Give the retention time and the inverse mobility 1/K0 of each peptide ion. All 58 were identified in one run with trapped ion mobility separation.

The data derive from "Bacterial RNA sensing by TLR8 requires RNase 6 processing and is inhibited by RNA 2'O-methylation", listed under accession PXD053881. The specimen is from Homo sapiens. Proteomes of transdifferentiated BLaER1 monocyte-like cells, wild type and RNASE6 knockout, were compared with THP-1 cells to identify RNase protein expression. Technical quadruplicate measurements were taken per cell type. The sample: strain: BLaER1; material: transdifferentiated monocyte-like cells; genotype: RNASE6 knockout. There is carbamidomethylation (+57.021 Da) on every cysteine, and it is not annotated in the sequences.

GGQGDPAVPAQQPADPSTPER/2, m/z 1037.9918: 26.2 min, 1/K0 1.135
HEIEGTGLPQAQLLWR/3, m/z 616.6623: 68.0 min, 1/K0 0.818
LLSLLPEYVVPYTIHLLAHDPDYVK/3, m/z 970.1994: 92.6 min, 1/K0 1.046
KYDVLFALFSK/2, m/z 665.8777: 81.7 min, 1/K0 0.953
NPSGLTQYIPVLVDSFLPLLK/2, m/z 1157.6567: 95.3 min, 1/K0 1.269
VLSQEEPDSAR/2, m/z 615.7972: 10.9 min, 1/K0 0.899
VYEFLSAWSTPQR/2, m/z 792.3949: 76.0 min, 1/K0 1.011
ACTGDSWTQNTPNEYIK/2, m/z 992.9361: 49.8 min, 1/K0 1.119
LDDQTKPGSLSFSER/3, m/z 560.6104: 32.6 min, 1/K0 0.815
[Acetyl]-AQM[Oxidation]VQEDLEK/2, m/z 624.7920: 21.0 min, 1/K0 0.925
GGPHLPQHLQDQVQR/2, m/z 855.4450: 8.8 min, 1/K0 1.053
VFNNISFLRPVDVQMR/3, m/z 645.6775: 75.1 min, 1/K0 0.855
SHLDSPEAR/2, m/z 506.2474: 6.3 min, 1/K0 0.846
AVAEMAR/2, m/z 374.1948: 21.9 min, 1/K0 0.750
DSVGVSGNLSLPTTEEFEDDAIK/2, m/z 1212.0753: 79.9 min, 1/K0 1.278
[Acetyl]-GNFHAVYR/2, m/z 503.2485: 15.6 min, 1/K0 0.838
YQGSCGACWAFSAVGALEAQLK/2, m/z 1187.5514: 90.2 min, 1/K0 1.262
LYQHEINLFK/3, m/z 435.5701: 44.9 min, 1/K0 0.782
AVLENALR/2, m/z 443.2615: 27.0 min, 1/K0 0.812
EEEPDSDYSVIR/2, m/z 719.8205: 34.2 min, 1/K0 0.965
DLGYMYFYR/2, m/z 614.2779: 72.8 min, 1/K0 0.926
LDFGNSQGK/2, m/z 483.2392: 15.8 min, 1/K0 0.803
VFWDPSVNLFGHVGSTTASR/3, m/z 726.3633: 80.1 min, 1/K0 0.917
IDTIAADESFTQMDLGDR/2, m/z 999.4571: 71.5 min, 1/K0 1.143
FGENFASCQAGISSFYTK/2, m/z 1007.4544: 70.0 min, 1/K0 1.140
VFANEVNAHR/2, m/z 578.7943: 11.4 min, 1/K0 0.925
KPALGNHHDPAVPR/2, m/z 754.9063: 7.2 min, 1/K0 1.007
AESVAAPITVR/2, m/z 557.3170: 32.6 min, 1/K0 0.892
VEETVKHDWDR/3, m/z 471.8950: 10.4 min, 1/K0 0.769
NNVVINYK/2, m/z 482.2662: 20.3 min, 1/K0 0.835
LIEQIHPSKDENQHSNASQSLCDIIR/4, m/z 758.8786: 47.8 min, 1/K0 0.886
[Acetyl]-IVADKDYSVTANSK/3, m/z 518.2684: 11.9 min, 1/K0 0.785
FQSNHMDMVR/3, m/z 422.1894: 16.7 min, 1/K0 0.752
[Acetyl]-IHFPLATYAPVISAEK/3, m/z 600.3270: 82.5 min, 1/K0 0.899
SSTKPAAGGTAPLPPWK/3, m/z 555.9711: 36.6 min, 1/K0 0.890
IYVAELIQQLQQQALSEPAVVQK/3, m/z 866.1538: 92.3 min, 1/K0 1.009
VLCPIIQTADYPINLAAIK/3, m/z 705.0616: 85.9 min, 1/K0 0.949
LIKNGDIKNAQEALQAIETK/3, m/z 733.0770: 68.1 min, 1/K0 0.968
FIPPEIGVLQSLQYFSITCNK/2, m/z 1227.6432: 93.4 min, 1/K0 1.281
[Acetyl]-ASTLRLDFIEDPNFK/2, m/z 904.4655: 65.3 min, 1/K0 1.107
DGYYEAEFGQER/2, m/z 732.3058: 42.5 min, 1/K0 0.975
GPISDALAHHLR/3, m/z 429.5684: 35.2 min, 1/K0 0.729
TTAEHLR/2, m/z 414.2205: 12.3 min, 1/K0 0.751
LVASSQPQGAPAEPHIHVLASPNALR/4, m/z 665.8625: 50.4 min, 1/K0 0.948
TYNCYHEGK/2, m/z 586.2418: 5.7 min, 1/K0 0.885
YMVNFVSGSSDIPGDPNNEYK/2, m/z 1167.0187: 69.8 min, 1/K0 1.231
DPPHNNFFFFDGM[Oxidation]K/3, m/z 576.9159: 69.8 min, 1/K0 0.768
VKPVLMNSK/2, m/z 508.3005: 10.1 min, 1/K0 0.837
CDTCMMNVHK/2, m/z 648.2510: 11.4 min, 1/K0 0.935
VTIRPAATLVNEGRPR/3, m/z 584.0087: 30.9 min, 1/K0 0.929
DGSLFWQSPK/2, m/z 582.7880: 58.8 min, 1/K0 0.901
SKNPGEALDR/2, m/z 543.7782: 7.1 min, 1/K0 0.855
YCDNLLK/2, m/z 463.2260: 24.3 min, 1/K0 0.844
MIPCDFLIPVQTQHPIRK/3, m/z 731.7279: 66.3 min, 1/K0 0.922
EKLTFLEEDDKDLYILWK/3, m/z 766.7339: 82.0 min, 1/K0 0.923
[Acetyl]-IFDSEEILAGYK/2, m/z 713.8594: 87.2 min, 1/K0 1.009
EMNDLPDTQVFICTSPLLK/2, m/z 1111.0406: 84.9 min, 1/K0 1.226
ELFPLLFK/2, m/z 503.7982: 85.7 min, 1/K0 0.840